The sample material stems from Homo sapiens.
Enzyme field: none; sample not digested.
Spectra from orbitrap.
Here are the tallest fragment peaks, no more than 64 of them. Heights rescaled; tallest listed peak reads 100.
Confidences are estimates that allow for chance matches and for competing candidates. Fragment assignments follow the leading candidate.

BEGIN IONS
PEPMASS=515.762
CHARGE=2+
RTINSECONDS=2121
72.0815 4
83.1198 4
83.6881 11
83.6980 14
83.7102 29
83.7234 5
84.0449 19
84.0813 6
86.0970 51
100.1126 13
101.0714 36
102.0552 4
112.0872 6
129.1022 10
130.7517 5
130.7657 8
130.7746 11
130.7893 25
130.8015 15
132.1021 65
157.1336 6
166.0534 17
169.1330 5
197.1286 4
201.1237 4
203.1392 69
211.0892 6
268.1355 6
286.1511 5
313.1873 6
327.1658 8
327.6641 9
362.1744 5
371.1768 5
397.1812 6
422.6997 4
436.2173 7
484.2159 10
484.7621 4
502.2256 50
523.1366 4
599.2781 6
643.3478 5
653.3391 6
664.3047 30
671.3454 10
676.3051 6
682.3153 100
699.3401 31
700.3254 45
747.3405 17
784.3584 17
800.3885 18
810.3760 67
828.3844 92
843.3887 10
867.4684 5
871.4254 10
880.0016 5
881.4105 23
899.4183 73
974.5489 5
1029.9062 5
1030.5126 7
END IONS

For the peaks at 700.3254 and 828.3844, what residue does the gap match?
The gap amounts to 128.0590; the matching residue is glutamine (Q) at residue mass 128.0586.

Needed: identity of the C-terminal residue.
Leucine or isoleucine, symbol L/I.

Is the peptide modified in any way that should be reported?
None.

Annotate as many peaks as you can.
| m/z | ion |
|---|---|
| 84.0449 | imm. E-H2O |
| 86.0970 | imm. L/I |
| 101.0714 | imm. Q |
| 102.0552 | a1 |
| 112.0872 | imm. R-NH3 |
| 132.1021 | y1 |
| 203.1392 | y2 |
| 286.1511 | b2 |
| 313.1873 | y3-H2O |
| 327.1658 | PTQ internal |
| 484.2159 | b4-H2O |
| 502.2256 | b4 |
| 599.2781 | b5 |
| 682.3153 | b6-H2O |
| 700.3254 | b6 |
| 800.3885 | a7 |
| 810.3760 | b7-H2O |
| 828.3844 | b7 |
| 871.4254 | a8 |
| 881.4105 | b8-H2O |
| 899.4183 | b8 |
| 1030.5126 | p |

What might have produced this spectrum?
ERSEPTQAL (very high)

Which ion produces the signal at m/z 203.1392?
m/z 203.1392: y2, the last 2 residues (AL), charge 1+.

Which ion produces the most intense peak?
You are looking at b6-H2O at m/z 682.3153, which corresponds to the first 6 residues (ERSEPT), charge 1+ after loss of water.

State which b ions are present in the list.
b2, b4, b5, b6, b7 and b8.

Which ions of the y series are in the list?
y1 and y2.